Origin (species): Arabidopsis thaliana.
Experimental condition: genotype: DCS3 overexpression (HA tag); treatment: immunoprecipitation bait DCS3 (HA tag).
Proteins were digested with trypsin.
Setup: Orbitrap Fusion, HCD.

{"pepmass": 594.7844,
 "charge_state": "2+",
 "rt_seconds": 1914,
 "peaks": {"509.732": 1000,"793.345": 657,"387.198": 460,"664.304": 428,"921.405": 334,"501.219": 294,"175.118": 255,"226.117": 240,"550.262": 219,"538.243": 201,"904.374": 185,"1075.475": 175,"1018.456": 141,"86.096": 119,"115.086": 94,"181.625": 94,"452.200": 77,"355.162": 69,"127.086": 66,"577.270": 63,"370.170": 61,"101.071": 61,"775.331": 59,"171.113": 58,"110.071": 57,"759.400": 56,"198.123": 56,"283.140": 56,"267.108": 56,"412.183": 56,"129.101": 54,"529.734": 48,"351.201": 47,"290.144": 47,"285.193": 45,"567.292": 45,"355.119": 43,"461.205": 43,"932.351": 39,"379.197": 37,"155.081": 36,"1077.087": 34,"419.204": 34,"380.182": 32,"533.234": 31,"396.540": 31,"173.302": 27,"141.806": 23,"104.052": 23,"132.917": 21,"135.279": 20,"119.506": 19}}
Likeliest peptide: LGPQENYPDR
Confidence in the match: 99%
Theoretical neutral mass: 1187.5571 Da | Precursor mass error: -2.4 ppm | Taxon: Escherichia coli | Measured neutral mass: 1187.554 Da | Peptide ends: one end was not made by the enzyme
Peak assignments: L/I immonium at 86.096, Q immonium at 101.071, internal-GP-CO at 127.086, internal-GP at 155.081, b2 at 171.113, y1 at 175.118, internal-PQ-CO at 198.123, internal-PQ at 226.117, internal-GPQ at 283.140, y2 at 290.144, internal-PQE at 355.162, y3-NH3 at 370.170, b4-NH3 at 379.197, y3 at 387.198, internal-GPQE at 412.183, y7-H2O^2 at 452.200, y7^2 at 461.205, y8-NH3^2 at 501.219, y8^2 at 509.732, y9-NH3^2 at 529.734, y4-NH3 at 533.234, y9^2 at 538.243, y4 at 550.262, y5 at 664.304, y6-H2O at 775.331, y6 at 793.345, y7-NH3 at 904.374, y7 at 921.405, y8 at 1018.456, y9 at 1075.475